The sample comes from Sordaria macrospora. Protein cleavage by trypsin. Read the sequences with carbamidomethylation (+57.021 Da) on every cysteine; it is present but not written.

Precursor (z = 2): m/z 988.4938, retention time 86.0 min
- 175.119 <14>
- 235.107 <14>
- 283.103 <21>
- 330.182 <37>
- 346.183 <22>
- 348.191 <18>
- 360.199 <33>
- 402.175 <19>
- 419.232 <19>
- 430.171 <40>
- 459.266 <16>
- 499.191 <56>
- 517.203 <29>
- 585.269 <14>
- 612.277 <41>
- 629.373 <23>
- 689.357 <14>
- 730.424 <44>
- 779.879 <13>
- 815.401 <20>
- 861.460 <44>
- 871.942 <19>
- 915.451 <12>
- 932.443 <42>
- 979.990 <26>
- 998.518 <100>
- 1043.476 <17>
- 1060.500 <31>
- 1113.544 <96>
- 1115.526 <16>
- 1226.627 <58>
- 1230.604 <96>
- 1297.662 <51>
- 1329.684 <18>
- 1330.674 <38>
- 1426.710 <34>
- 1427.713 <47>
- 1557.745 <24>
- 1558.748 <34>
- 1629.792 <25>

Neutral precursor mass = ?
Neutral mass = 2 × (m/z − 1.00728) = 1974.973 Da.

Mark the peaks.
[(175.119, "y_1"), (346.183, "y_3"), (459.266, "y_4"), (629.373, "y_6"), (730.424, "y_7"), (861.460, "y_8"), (998.518, "y_9"), (1113.544, "y_10"), (1226.627, "y_11"), (1297.662, "y_12"), (1426.710, "y_13"), (1557.745, "y_14"), (235.107, "b_2"), (348.191, "b_3"), (419.232, "b_4"), (1115.526, "b_10"), (330.182, "b_3-18"), (1427.713, "y_13 isotope"), (1558.748, "y_14 isotope")]

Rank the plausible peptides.
FSLAMEAIDHMTGLLGNR - very strong

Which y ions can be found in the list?
y1, y3, y4, y6, y7, y8, y9, y10, y11, y12, y13 and y14.

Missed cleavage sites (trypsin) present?
Missed sites: 0.

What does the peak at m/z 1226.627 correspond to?
m/z 1226.627 is labelled y_11, which refers to the last 11 residues (IDHMTGLLGNR), charge 1+.